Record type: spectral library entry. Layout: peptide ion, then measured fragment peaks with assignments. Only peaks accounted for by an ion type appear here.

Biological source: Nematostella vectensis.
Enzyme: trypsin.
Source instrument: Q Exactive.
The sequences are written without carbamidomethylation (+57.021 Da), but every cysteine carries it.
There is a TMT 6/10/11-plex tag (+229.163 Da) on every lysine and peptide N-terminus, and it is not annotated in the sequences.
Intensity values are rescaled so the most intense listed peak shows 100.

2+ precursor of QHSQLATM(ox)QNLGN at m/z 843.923
[101.07, 10] "imm. Q", [110.07, 4] "imm. H", [133.06, 9] "y1+", [173.05, 4] "y2-NH3+", [190.08, 9] "y2+",
[200.14, 15] "NL-CO internal", [215.11, 3] "QN-CO internal", [225.10, 6] "HS internal", [228.13, 13] "NL internal", [230.17, 13] "cleaved tag",
[231.08, 4] "TM(ox)-H2O internal", [243.11, 15] "QN internal", [249.09, 13] "TM(ox) internal", [276.10, 12] "M(ox)Q internal", [285.15, 4] "y3-H2O+",
[303.16, 5] "y3+", [330.23, 4] "a1+", [358.23, 23] "b1+", [377.15, 6] "TM(ox)Q internal", [390.14, 10] "M(ox)QN internal",
[447.75, 36] "b6++", [467.29, 8] "a2+", [491.19, 7] "TM(ox)QN internal", [495.29, 24] "b2+", [554.32, 4] "a3+",
[562.79, 15] "b8-H2O++", [571.79, 13] "b8++", [582.32, 17] "b3+", [626.81, 5] "b9-H2O++", [635.82, 14] "b9++",
[682.38, 8] "a4+", [692.37, 6] "b4-H2O+", [692.84, 13] "b10++", [710.37, 69] "b4+", [749.38, 4] "b11++",
[769.38, 3] "b12-NH3++", [795.46, 14] "a5+", [823.46, 100] "b5+", [866.50, 6] "a6+", [876.48, 5] "b6-H2O+",
[894.49, 69] "b6+", [977.53, 88] "b7-H2O+", [995.54, 42] "b7+", [1078.57, 5] "b8-CH4SO+", [1124.56, 4] "b8-H2O+",
[1142.58, 7] "b8+", [1206.63, 4] "b9-CH4SO+", [1320.68, 11] "b10-CH4SO+", [1366.67, 5] "b10-H2O+"
Estimated confidence: near certain, 99%

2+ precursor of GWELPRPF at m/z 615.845
[102.05, 3] "imm. E", [112.09, 23] "imm. R-NH3", [120.08, 4] "imm. F", [159.09, 7] "imm. W", [230.17, 42] "cleaved tag",
[254.16, 14] "PR internal", [259.20, 4] "a1+", [263.14, 85] "y2+", [287.19, 19] "b1+", [367.24, 4] "LPR internal",
[402.21, 7] "y3-NH3+", [419.24, 2] "y3+", [445.27, 11] "a2+", [473.27, 15] "b2+", [499.26, 12] "y4-NH3+",
[516.29, 19] "y4+", [533.30, 5] "b7++", [574.32, 16] "a3+", [602.31, 100] "b3+", [606.84, 2] "precursor-H2O++",
[612.35, 2] "y5-NH3+", [629.37, 30] "y5+", [687.40, 13] "a4+", [715.39, 81] "b4+", [758.41, 9] "y6+",
[812.44, 2] "b5+", [926.48, 11] "y7-H2O+", [944.49, 8] "y7+", [951.52, 21] "b6-NH3+", [968.55, 66] "b6+"
Estimated confidence: near certain, 99%

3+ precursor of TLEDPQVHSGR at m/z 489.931
[101.07, 6] "imm. Q", [102.06, 7] "imm. E", [110.07, 30] "imm. H", [112.09, 4] "imm. R-NH3", [158.09, 7] "y1-NH3+",
[175.12, 23] "y1+", [197.10, 1] "HS-CO internal", [198.12, 6] "PQ-CO internal", [209.14, 2] "VH-CO internal", [215.11, 1] "y2-NH3+",
[225.10, 5] "HS internal", [226.12, 28] "PQ internal", [227.07, 1] "ED-H2O internal", [230.17, 14] "cleaved tag", [232.14, 8] "y2+",
[237.13, 6] "VH internal", [245.08, 1] "ED internal", [278.15, 3] "y5++", [282.12, 1] "HSG internal", [301.16, 1] "y3-H2O+",
[303.22, 2] "a1+", [319.17, 25] "y3+", [325.19, 4] "PQV internal", [331.22, 14] "b1+", [342.18, 2] "y6++",
[416.31, 2] "a2+", [426.29, 2] "b2-H2O+", [438.22, 8] "y4-H2O+", [444.30, 16] "b2+", [456.23, 68] "y4+",
[537.29, 2] "y5-H2O+", [545.35, 5] "a3+", [555.30, 39] "y5+", [573.34, 20] "b3+", [665.35, 6] "y6-H2O+",
[666.33, 8] "y6-NH3+", [670.36, 5] "b4-H2O+", [683.36, 13] "y6+", [688.37, 100] "b4+", [762.40, 2] "y7-H2O+",
[780.41, 25] "y7+", [785.42, 3] "b5+", [885.49, 4] "a6+", [913.48, 9] "b6+", [1012.55, 1] "b7+"
Estimated confidence: near certain, 99%

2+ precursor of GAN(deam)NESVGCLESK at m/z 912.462
[133.04, 4] "imm. C(cam)", [230.17, 100] "cleaved tag", [244.13, 3] "SVG internal", [259.20, 5] "a1+", [287.19, 17] "b1+",
[330.23, 12] "a2+", [358.23, 14] "b2+", [376.27, 28] "y1+", [463.31, 38] "y2+", [473.25, 67] "b3+",
[574.34, 3] "y3-H2O+", [587.30, 11] "b4+", [592.35, 12] "y3+", [688.34, 8] "a5+", [705.43, 8] "y4+",
[716.34, 20] "b5+", [775.37, 6] "a6+", [785.36, 4] "b6-H2O+", [803.37, 18] "b6+", [865.46, 4] "y5+",
[874.44, 7] "a7+", [884.43, 3] "b7-H2O+", [902.44, 11] "b7+", [922.48, 27] "y6+", [959.46, 5] "b8+",
[1021.55, 8] "y7+", [1091.49, 4] "a9+", [1108.58, 11] "y8+", [1119.49, 4] "b9+", [1204.58, 2] "a10+",
[1232.57, 4] "b10+", [1237.62, 2] "y9+", [1334.64, 4] "y10-NH3+", [1351.67, 6] "y10+", [1361.61, 7] "b11+",
[1449.65, 6] "y11-NH3+"
Estimated confidence: near certain, 99%

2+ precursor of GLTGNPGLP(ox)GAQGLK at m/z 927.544
[101.07, 2] "imm. Q", [230.17, 100] "cleaved tag", [287.19, 12] "b1+", [370.17, 2] "TGNP internal", [372.28, 8] "a2+",
[376.27, 39] "y1+", [400.27, 16] "b2+", [473.33, 9] "a3+", [489.36, 5] "y2+", [501.32, 10] "b3+",
[546.38, 12] "y3+", [558.34, 13] "b4+", [644.39, 14] "a5+", [672.39, 42] "b5+", [674.44, 4] "y4+",
[745.47, 3] "y5+", [769.44, 4] "b6+", [802.49, 3] "y6+", [826.46, 21] "b7+", [911.55, 9] "a8+",
[915.54, 48] "y7+", [919.03, 7] "precursor-NH3++", [939.54, 20] "b8+", [1028.62, 4] "y8+", [1182.70, 15] "y10+"
Estimated confidence: very likely, 90%